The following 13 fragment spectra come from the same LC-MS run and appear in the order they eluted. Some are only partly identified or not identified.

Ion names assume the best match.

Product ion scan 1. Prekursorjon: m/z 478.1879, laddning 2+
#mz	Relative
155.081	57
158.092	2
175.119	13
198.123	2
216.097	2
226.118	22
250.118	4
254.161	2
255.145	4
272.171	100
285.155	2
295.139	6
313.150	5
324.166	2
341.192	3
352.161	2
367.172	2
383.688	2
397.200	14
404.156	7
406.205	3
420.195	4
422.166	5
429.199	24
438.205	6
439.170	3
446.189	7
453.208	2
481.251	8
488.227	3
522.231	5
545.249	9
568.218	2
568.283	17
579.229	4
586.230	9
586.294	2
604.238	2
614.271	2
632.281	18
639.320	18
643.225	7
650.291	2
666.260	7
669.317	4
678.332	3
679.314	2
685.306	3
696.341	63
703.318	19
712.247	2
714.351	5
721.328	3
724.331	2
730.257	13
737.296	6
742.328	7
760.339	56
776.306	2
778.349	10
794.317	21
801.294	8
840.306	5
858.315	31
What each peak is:
m/z 158.092: y1-NH3
m/z 175.119: y1
m/z 254.161: y2-H2O
m/z 255.145: y2-NH3
m/z 272.171: y2
m/z 341.192: y3-H3PO4
m/z 429.199: precursor-H3PO4(2+)
m/z 439.170: y3
m/z 586.230: b5-H3PO4
Interpretation: [+42.0106]-IPPS[+79.9663]S[+79.9663]PR
Posterior probability: 35%

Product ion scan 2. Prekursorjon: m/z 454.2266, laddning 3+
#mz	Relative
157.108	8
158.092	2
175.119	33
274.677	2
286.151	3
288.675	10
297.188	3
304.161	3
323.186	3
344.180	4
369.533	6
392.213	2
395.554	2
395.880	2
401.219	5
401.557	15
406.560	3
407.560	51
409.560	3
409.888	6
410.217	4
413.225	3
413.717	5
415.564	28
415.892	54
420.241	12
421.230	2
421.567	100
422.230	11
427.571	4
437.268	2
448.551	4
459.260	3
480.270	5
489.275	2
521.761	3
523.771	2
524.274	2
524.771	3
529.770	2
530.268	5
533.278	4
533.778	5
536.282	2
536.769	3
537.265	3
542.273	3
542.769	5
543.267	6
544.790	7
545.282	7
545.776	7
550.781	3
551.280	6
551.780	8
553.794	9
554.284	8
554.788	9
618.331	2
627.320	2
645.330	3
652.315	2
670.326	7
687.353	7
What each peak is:
m/z 157.108: y1-H2O
m/z 158.092: y1-NH3
m/z 175.119: y1
m/z 286.151: y2-H2O
m/z 288.675: b2(2+)
m/z 304.161: y2
m/z 323.186: b3-H3PO4(2+)
m/z 344.180: y6-H3PO4(2+)
m/z 420.241: b1
m/z 421.567: precursor-H3PO4(3+)
m/z 422.230: y7-H3PO4(2+)
m/z 448.551: precursor-NH3(3+)
m/z 480.270: b6-H3PO4(2+)
m/z 530.268: y4-NH3
m/z 544.790: b7-H3PO4(2+)
m/z 618.331: y5
m/z 687.353: y6-H3PO4
Interpretation: [+304.2071]-DRS[+79.9663]ASRER
Posterior probability: 80%

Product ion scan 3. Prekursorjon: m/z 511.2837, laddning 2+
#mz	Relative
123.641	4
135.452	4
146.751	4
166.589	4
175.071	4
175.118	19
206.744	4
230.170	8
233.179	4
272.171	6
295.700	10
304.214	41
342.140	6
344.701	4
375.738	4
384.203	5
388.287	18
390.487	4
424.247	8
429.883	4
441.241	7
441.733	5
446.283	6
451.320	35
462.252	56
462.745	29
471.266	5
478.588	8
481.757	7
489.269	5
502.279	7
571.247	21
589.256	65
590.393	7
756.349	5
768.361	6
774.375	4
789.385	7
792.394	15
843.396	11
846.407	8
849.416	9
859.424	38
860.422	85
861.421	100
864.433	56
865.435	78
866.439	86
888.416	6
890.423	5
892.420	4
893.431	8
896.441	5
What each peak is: none made
Interpretation: no reliable match

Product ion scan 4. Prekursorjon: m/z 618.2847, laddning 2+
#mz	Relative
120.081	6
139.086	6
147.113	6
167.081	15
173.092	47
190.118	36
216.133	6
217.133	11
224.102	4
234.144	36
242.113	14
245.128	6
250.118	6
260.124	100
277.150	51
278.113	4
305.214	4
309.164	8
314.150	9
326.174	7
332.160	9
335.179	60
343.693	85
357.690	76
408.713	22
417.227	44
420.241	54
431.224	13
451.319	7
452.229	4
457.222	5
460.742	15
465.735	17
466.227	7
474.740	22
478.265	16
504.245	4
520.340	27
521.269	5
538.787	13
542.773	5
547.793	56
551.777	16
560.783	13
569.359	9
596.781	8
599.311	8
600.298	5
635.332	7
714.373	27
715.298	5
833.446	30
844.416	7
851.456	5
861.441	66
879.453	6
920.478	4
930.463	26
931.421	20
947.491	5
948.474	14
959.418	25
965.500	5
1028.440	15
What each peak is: none made
Interpretation: unassigned

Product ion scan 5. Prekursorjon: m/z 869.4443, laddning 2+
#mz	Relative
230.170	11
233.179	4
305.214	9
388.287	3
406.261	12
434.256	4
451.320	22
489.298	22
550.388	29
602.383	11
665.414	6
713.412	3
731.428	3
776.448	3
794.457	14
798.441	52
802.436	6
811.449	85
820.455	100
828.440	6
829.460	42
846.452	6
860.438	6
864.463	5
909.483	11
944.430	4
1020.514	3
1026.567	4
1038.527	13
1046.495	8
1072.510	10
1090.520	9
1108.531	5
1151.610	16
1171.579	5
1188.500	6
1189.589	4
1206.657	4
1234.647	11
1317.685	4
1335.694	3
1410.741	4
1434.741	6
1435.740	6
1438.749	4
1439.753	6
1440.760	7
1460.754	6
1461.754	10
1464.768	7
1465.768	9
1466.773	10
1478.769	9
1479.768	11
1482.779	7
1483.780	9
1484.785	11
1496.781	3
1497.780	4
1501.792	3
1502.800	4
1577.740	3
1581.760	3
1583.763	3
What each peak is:
m/z 305.214: cleaved tag
m/z 406.261: a1
m/z 434.256: b1
m/z 451.320: y1
m/z 550.388: y2
m/z 665.414: y3
m/z 776.448: y4-H2O
m/z 794.457: y4
m/z 820.455: precursor-H3PO4(2+)
m/z 846.452: b5-H3PO4
m/z 860.438: precursor-H2O(2+)
m/z 864.463: y5-NH3
m/z 944.430: b5
m/z 1090.520: b7-H3PO4
m/z 1188.500: b7
m/z 1189.589: b8-H3PO4
m/z 1206.657: y8-H3PO4
Interpretation: [+304.2071]-EET[+79.9663]LSEDVK[+304.2071]
Posterior probability: 65%
Runners-up: [+304.2071]-EETLS[+79.9663]EDVK[+304.2071] (prob. 15%)
Source protein: Ankyrin-2 (ANK2, Q01484)
Location: 3140-3148
Species: Homo sapiens

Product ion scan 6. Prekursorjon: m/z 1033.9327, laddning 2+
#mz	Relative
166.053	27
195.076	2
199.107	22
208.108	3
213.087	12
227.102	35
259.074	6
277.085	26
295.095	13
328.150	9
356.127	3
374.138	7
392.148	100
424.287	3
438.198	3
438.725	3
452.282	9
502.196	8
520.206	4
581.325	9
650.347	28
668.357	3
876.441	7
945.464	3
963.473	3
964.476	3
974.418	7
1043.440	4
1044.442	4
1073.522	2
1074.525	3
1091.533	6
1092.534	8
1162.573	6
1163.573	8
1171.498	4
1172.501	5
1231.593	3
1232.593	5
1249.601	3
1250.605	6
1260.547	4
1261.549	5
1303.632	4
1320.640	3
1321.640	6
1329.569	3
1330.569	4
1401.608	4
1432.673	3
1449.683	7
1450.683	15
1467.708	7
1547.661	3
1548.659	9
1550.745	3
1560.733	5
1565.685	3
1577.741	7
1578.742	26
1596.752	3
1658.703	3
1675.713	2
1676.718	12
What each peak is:
m/z 166.053: y1
m/z 199.107: int. PE-CO
m/z 227.102: int. PE
m/z 277.085: y2-H2O
m/z 295.095: y2
m/z 328.150: y3-CH4SO
m/z 374.138: y3-H2O
m/z 392.148: y3
m/z 424.287: a1
m/z 452.282: b1
m/z 502.196: y4-H2O
m/z 520.206: y4
m/z 581.325: b2
m/z 650.347: b3-H3PO4
m/z 876.441: b5-H3PO4
m/z 963.473: b6-H3PO4
m/z 964.476: b6-H3PO4 iso1
m/z 974.418: b5
m/z 1043.440: b6-H2O
m/z 1044.442: b6-H2O iso1
m/z 1091.533: b7-H3PO4
m/z 1162.573: b8-H3PO4
m/z 1163.573: b8-H3PO4 iso1
m/z 1171.498: b7-H2O
m/z 1172.501: b7-H2O iso1
m/z 1249.601: b9-H3PO4
m/z 1260.547: b8
m/z 1261.549: b8 iso1
m/z 1320.640: b10-H3PO4
m/z 1329.569: b9-H2O
m/z 1330.569: b9-H2O iso1
m/z 1449.683: b11-H3PO4
m/z 1547.661: b11
m/z 1577.741: b12-H3PO4
m/z 1658.703: b12-NH3
m/z 1675.713: b12
Interpretation: [+304.2071]-FES[+79.9663]PESQASAEQPEM[+15.9949]
Posterior probability: 99%
Modifications: a TMTpro tag on the N-terminus, phosphorylation on S3 and oxidation on M15
Monoisotopic mass: 2065.8512 Da
Source protein: Vacuolar protein sorting-associated protein 26A (VPS26A, O75436)
Location: 313-327
Species: Homo sapiens

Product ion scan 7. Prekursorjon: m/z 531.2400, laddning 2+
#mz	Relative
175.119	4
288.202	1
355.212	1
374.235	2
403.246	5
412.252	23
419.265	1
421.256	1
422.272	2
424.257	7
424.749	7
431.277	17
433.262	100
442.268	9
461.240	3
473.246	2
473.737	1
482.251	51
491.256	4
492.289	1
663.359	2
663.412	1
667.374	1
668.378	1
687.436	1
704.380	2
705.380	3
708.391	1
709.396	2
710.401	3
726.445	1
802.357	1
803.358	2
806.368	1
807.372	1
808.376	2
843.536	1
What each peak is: none made
Interpretation: no confident match

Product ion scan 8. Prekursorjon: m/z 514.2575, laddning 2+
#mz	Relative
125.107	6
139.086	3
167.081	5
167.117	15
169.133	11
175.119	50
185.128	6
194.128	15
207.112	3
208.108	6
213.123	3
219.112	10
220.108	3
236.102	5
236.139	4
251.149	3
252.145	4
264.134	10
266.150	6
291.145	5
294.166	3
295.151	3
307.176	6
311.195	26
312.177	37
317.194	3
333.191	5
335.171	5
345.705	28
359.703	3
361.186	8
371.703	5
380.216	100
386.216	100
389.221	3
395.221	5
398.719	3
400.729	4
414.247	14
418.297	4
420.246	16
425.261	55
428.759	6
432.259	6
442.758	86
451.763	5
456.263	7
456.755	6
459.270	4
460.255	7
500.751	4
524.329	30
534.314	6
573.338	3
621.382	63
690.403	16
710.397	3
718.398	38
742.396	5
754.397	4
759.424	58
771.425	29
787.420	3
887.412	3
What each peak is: none made
Interpretation: unassigned

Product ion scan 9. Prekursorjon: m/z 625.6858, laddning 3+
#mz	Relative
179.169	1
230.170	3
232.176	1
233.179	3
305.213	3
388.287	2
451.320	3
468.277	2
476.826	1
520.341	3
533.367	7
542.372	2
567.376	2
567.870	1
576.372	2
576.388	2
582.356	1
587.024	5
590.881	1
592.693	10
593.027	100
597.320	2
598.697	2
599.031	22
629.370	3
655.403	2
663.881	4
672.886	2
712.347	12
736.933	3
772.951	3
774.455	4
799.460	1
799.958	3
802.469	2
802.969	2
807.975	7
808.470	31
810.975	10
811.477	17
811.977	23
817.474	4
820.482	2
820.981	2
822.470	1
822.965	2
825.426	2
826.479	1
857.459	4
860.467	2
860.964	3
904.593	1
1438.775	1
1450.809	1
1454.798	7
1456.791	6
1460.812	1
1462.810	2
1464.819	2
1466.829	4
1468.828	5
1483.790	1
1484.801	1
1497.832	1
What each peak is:
m/z 305.213: cleaved tag
m/z 451.320: y1
m/z 468.277: b1
m/z 476.826: y3-H3PO4(2+)
m/z 520.341: y2-H3PO4
m/z 533.367: y4-H3PO4(2+)
m/z 582.356: y4(2+)
m/z 590.881: y5-H3PO4(2+)
m/z 593.027: precursor-H3PO4(3+)
m/z 597.320: b2
m/z 629.370: b5(2+)
m/z 655.403: y6-H3PO4(2+)
m/z 663.881: b6-H3PO4(2+)
m/z 712.347: b3
m/z 825.426: b4
Interpretation: [+304.2071]-YEDIK[+304.2071]S[+79.9663]K[+304.2071]
Posterior probability: 90%
Modifications: a TMTpro tag on the N-terminus, a TMTpro tag on K5, phosphorylation on S6 and a TMTpro tag on K7
Monoisotopic mass: 1874.0372 Da
Source protein: Neuronal membrane glycoprotein M6-a (GPM6A, P51674)
Location: 251-257
Species: Homo sapiens

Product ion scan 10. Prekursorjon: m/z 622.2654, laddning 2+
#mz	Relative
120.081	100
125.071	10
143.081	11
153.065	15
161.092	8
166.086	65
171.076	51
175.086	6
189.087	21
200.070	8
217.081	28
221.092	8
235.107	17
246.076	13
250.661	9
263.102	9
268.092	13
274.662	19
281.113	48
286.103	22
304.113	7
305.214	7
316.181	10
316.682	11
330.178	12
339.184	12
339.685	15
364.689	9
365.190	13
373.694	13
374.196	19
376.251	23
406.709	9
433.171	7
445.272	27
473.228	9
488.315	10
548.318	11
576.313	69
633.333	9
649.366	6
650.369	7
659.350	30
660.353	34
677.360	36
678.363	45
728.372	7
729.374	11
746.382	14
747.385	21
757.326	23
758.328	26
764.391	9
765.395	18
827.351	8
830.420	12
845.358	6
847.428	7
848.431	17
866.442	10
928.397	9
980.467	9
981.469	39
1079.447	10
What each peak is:
m/z 120.081: imm(F)
m/z 166.086: y1
m/z 263.102: y2-H2O
m/z 281.113: y2
m/z 286.103: int. STD-H2O
m/z 304.113: int. STD
m/z 305.214: cleaved tag
m/z 376.251: b1
m/z 445.272: b2-H3PO4
m/z 576.313: b3-H3PO4
m/z 677.360: b4-H3PO4
m/z 757.326: b4-H2O
m/z 764.391: b5-H3PO4
m/z 980.467: b7-H3PO4
Interpretation: [+304.2071]-AS[+79.9663]MTSTDF
Posterior probability: 99%
Modifications: a TMTpro tag on the N-terminus and phosphorylation on S2
Monoisotopic mass: 1242.5164 Da
Source protein: Palmitoyl thioesterase CPT1C (CPT1C, Q8TCG5)
Location: 796-803
Species: Homo sapiens

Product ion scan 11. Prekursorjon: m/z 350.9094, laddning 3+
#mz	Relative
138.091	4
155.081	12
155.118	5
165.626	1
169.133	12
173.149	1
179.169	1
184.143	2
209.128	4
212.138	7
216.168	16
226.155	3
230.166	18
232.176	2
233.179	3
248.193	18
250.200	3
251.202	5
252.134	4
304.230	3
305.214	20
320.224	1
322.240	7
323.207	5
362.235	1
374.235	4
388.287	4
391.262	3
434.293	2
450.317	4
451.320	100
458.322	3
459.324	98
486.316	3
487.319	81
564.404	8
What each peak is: none made
Interpretation: none found

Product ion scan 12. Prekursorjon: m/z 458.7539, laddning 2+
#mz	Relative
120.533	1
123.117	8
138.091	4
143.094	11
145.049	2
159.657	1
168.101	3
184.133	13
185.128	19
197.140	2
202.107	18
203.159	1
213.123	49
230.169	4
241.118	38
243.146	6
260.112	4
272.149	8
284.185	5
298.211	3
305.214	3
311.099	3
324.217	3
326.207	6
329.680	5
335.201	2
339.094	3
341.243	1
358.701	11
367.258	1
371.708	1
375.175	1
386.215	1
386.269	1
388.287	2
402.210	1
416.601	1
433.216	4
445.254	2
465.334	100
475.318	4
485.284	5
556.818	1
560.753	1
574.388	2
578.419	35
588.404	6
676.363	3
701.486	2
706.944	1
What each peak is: none made
Interpretation: unassigned

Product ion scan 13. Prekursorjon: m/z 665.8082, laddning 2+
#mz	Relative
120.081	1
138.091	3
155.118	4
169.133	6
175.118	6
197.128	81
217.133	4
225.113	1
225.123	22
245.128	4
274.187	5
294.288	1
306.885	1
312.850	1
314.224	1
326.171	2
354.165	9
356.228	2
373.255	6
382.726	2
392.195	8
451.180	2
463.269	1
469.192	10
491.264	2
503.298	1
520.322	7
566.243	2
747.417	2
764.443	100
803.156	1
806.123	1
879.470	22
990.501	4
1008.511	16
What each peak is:
m/z 120.081: imm(F)
m/z 175.118: y1
m/z 217.133: int. PF-CO
m/z 225.123: b2-H3PO4
m/z 245.128: int. PF
m/z 274.187: y2
m/z 354.165: b3-H3PO4
m/z 356.228: y3-NH3
m/z 373.255: y3
m/z 382.726: y6(2+)
m/z 392.195: int. PFF
m/z 469.192: b4-H3PO4
m/z 491.264: int. PFFV
m/z 503.298: y4-NH3
m/z 520.322: y4
m/z 566.243: b5-H3PO4
m/z 747.417: y6-NH3
m/z 764.443: y6
m/z 879.470: y7
m/z 990.501: y8-H2O
m/z 1008.511: y8
Interpretation: [+42.0106]-S[+79.9663]LEDPFFVVR
Posterior probability: 99%
Modifications: acetylation on the N-terminus and phosphorylation on S1
Monoisotopic mass: 1329.6006 Da
Source protein: Syntaxin-10 (STX10, O60499)
Location: 2-11
Species: Homo sapiens

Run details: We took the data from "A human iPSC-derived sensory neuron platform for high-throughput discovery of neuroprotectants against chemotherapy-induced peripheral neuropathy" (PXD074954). This sample is of Homo sapiens origin. The study builds a human iPSC-derived sensory neuron model of paclitaxel-induced axon degeneration and screens kinase inhibitors for neuroprotection, identifying STE20 kinases (MAP4K4, MINK1, TNIK) as targets. This dataset holds the 24 high-pH reversed-phase fractions of one TMTpro 18plex phosphoproteome multiplex, in which the compared conditions are mixed within each run. Recorded for this sample: run type: fraction series; extract: Fe-NTA phosphopeptide enrichment; fraction: 7. The enzyme used for digestion was trypsin. Spectra were acquired by HCD fragmentation; the instrument was Orbitrap Ascend.